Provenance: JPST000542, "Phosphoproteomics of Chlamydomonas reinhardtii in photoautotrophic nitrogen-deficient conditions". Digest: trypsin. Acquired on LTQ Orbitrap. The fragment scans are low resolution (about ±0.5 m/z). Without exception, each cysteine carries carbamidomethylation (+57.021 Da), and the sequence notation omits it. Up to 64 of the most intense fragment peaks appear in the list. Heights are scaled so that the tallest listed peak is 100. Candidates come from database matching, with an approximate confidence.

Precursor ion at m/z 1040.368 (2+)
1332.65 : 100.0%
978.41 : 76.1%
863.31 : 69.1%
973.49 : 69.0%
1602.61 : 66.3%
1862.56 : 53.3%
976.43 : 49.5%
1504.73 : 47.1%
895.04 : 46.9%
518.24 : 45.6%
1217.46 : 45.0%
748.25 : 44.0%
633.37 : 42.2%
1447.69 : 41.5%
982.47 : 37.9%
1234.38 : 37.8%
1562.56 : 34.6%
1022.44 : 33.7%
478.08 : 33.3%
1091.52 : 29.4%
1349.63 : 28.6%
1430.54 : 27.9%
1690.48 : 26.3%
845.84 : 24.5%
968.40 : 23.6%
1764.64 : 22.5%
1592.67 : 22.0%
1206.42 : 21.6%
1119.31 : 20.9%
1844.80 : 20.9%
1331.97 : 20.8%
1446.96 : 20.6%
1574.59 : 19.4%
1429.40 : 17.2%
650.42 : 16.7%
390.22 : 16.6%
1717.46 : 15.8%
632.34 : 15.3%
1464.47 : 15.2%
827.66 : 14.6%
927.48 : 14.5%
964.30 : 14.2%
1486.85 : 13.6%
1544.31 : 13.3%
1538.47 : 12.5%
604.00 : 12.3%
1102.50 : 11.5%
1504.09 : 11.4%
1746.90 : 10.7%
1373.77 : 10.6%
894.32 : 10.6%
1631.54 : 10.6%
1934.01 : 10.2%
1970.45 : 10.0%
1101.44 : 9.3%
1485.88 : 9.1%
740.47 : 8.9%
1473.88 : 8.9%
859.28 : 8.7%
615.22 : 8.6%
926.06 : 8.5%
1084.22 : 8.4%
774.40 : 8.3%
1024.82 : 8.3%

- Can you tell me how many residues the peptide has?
  The peptide is 21 residues long.

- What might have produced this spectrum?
  GAYADGDGS(ph)DLDDDDGAGDAK [secure]

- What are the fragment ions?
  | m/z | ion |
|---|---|
| 390.22 | y4+ |
| 478.08 | b5+ |
| 518.24 | y6+ |
| 604.00 | y12++ |
| 615.22 | y7-H2O+ |
| 632.34 | b7-H2O+ |
| 633.37 | y7+ |
| 650.42 | b7+ |
| 748.25 | y8+ |
| 845.84 | y18-H3PO4++ |
| 859.28 | y17++ |
| 863.31 | y9+ |
| 895.04 | y18++ |
| 927.48 | y19-H3PO4++ |
| 976.43 | y19++ |
| 978.41 | y10+ |
| 1091.52 | y11+ |
| 1102.50 | b11+ |
| 1119.31 | b12-H3PO4+ |
| 1206.42 | y12+ |
| 1217.46 | b12+ |
| 1234.38 | b13-H3PO4+ |
| 1332.65 | y14-H3PO4+ or b13+ |
| 1349.63 | b14-H3PO4+ |
| 1429.40 | b14-H2O+ |
| 1430.54 | y14+ |
| 1447.69 | y15-H3PO4+ or b14+ |
| 1464.47 | b15-H3PO4+ |
| 1504.73 | y16-H3PO4+ |
| 1562.56 | b15+ |
| 1592.67 | b17-H3PO4+ |
| 1602.61 | y16+ |
| 1690.48 | b17+ |
| 1717.46 | y17+ |
| 1764.64 | b19-H3PO4+ |
| 1862.56 | b19+ |

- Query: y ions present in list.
  y4, y6, y7, y8, y9, y10, y11, y12, y14, y16, y17, y18 and y19.

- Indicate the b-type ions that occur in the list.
  b5, b7, b11, b12, b15, b17 and b19.

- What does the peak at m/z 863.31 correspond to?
  The peak at m/z 863.31 is y9+: the last 9 residues (DDDGAGDAK), charge 1+.